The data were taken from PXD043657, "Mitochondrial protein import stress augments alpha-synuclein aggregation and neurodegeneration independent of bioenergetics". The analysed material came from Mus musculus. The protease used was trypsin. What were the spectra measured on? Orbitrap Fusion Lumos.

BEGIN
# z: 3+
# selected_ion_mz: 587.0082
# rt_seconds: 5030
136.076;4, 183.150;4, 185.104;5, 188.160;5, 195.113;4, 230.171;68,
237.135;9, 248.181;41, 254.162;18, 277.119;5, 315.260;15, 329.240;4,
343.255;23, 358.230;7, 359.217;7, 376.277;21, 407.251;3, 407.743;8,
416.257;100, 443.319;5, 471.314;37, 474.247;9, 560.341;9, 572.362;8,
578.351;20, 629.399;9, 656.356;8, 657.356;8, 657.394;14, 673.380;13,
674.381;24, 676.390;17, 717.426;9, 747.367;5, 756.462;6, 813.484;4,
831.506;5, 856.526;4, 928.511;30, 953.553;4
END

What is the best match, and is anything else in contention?
(+229.16)-IQWVGDPRW(+15.99)K(+229.16) (0.90)

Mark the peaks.
376.277 (y1), 578.351 (y2), 831.506 (y4), 416.257 (y4^2), 343.255 (b1), 471.314 (b2), 657.394 (b3), 756.462 (b4), 813.484 (b5), 928.511 (b6), 560.341 (y2-18), 717.426 (y3-17), 359.217 (y3-17^2), 407.743 (y4-17^2), 315.260 (a1), 443.319 (a2), 629.399 (a3), 254.162 (internal PR), 230.171 (whole tag)

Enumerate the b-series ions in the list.
b1, b2, b3, b4, b5 and b6.

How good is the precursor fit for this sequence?
Compared with the calculated m/z (587.0067), the error amounts to +2.6 ppm.

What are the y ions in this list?
y1, y2 and y4.